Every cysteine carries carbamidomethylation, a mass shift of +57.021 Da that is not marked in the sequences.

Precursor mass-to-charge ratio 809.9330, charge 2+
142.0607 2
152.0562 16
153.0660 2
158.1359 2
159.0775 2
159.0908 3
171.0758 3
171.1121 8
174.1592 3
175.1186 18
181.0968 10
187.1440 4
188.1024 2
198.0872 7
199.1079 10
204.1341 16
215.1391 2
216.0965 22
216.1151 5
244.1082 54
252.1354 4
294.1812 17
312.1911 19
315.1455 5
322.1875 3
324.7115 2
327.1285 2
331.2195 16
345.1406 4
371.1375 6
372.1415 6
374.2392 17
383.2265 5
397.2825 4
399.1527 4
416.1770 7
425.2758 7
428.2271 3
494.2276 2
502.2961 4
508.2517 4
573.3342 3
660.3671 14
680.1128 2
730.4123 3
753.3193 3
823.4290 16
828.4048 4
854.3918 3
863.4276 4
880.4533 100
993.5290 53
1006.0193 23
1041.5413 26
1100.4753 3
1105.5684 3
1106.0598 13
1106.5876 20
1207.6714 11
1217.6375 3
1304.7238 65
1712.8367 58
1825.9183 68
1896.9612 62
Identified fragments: y9 = 880.4533 | y13 = 1304.7238 | b2 = 244.1082 | y10 = 993.5290 | int(PTL) = 312.1911 | int(PTL-H2O) = 294.1812 | y4 = 374.2392 | y2 = 204.1341 | y8 = 823.4290 | y7 = 660.3671 | y12 = 1207.6714 | int(PT) = 199.1079 | int(PT-H2O) = 181.0968 | int(LG) = 171.1121 | int(PTLL) = 425.2758 | b3 = 315.1455 | a2 = 216.1151 | int(APTL) = 383.2265 | y5 = 502.2961 | y9-NH3 = 863.4276 | int(TL-CO) = 187.1440 | y6 = 573.3342 | Imm-W = 159.0908 | int(TL) = 215.1391 | int(SA) = 159.0775
Candidate sequences:
  GWAPTLLGYSAQGLGK	99%
Monoisotopic mass: 1617.8515 Da; Backbone bonds with an ion: 11 of 15; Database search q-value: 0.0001; Neutral mass: 1617.851 Da; Order not fixed by the main ion series: G1-W2, T5-L6, G13-L14, G15-K16

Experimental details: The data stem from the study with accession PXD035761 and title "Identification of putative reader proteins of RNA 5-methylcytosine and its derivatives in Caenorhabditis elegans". Biological source: Caenorhabditis elegans. Sample conditions: material: whole worm lysate, RNA bait pulldown; time: gravid adult; medium: NGM plates with E. coli HB101. The sample was digested using trypsin. What were the spectra measured on? Q Exactive. The software merged each recognised isotope cluster into one peak at charge 1.